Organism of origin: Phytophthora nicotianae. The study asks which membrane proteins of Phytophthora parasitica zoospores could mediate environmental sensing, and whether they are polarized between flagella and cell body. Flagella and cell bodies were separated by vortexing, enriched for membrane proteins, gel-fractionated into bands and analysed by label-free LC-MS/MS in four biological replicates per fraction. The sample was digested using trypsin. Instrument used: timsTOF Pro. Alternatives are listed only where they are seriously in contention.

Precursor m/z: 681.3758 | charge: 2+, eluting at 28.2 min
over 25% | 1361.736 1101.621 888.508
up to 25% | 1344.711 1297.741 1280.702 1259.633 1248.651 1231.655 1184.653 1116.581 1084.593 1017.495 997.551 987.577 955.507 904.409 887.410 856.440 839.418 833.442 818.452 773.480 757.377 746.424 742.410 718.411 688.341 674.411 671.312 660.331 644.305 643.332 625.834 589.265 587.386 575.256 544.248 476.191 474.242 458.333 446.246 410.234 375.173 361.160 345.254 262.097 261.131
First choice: IM(ox)NVDVSEIVVK
Chance of being right: 0.99
Bond coverage: 10 of 11 | Observed mass: 1360.737 Da
Labelled peaks: 1361.74: precursor, 888.51: y8, 1101.62: y10, 1248.65: y11, 674.41: y6, 987.58: y9, 773.48: y7, 474.24: b4, 1116.58: b10, 446.25: a4, 1017.50: b9, 261.13: b2, 375.17: b3, 589.27: b5, 904.41: b8, 587.39: y5, 688.34: b6, 1184.65: y11-CH4SO, 345.25: y3, 458.33: y4, 1084.59: y10-NH3, 671.31: b6-NH3